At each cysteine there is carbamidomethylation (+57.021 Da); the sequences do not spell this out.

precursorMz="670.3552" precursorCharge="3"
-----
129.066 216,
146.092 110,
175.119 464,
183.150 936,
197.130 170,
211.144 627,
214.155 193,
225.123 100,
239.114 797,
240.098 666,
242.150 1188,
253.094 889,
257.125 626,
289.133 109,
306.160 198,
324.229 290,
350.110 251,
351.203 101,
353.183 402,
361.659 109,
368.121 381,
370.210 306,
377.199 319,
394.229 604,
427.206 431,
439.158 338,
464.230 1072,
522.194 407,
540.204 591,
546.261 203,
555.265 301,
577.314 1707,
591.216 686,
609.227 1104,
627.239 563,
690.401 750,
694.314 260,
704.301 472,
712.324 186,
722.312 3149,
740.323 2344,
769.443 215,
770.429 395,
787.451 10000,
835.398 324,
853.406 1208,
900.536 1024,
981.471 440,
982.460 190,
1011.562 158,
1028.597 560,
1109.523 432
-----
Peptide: DHN(+0.98)ATSILQQLPLLSAMR (confidence 99%)
Modifications: deamidation on N3
Chemical formula: C86H145N25O28S
Bonds covered: 16 of 17
Residues the ladder does not order: D1-H2
Peak identities: y1+ (175.12), LP-CO internal (183.15), LP internal (211.14), LQ-CO internal (214.16), LQ internal (242.15), b2+ (253.09), QQ internal (257.13), y2-NH3+ (289.13), y2+ (306.16), LPL internal (324.23), b3-H2O+ (350.11), b7-H2O++ (361.66), b3+ (368.12), LQQ internal (370.21), y3+ (377.20), y7++ (394.23), b8++ (427.21), b4+ (439.16), y4+ (464.23), b5-H2O+ (522.19), b5+ (540.20), b10-H2O++ (546.26), b10++ (555.27), y5+ (577.31), b6-H2O+ (609.23), b6+ (627.24), y6+ (690.40), a7+ (712.32), b7-H2O+ (722.31), b7+ (740.32), y7-H2O+ (769.44), y7-NH3+ (770.43), y7+ (787.45), b8-H2O+ (835.40), b8+ (853.41), y8+ (900.54), b9+ (981.47), y9-NH3+ (1011.56), y9+ (1028.60), b10+ (1109.52)

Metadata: This sample is of Homo sapiens origin. For digestion, trypsin was used. The spectra were recorded with HCD fragmentation.